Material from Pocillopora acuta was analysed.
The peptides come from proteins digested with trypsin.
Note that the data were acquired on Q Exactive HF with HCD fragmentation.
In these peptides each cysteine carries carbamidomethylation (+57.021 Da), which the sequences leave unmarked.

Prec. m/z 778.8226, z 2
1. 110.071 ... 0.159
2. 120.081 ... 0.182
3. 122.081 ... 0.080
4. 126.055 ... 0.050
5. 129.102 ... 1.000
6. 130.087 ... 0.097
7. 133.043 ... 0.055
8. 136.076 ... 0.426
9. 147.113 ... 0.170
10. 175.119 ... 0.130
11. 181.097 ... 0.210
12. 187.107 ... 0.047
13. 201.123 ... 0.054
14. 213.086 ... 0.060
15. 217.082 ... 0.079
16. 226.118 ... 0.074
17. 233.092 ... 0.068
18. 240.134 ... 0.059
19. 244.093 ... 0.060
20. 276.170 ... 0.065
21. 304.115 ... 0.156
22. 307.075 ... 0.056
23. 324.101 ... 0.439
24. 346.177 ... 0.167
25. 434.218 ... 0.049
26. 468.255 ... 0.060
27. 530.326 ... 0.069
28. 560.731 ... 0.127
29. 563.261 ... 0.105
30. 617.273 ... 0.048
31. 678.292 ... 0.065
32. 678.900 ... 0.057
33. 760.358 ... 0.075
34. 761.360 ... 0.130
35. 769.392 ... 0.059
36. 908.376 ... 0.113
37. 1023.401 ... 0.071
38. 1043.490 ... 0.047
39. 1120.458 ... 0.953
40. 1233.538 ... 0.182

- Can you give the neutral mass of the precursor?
  Take the m/z, subtract 1.00728, multiply what remains by 2, and you get 1555.631 Da.

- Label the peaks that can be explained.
  m/z 175.119: y1
m/z 434.218: y3
m/z 563.261: y4
m/z 678.292: y5
m/z 908.376: y7
m/z 1023.401: y8
m/z 1120.458: y9
m/z 560.731: y9^2
m/z 1233.538: y10
m/z 617.273: y10^2
m/z 324.101: b2
m/z 213.086: int. PD
m/z 217.082: int. TD
m/z 133.043: imm C(cam)
m/z 136.076: imm Y

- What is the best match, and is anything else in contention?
  YCLPDETDEVCR
Conf.: very high
Not ruled out: none found

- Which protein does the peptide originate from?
  VWFD domain-containing protein (pdam_00016608, A0A3M6T833, Pocillopora damicornis), residues 222 to 233 (not unique: other genes encoding it, 1).

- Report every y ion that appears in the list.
  y1, y3, y4, y5, y7, y8, y9 and y10.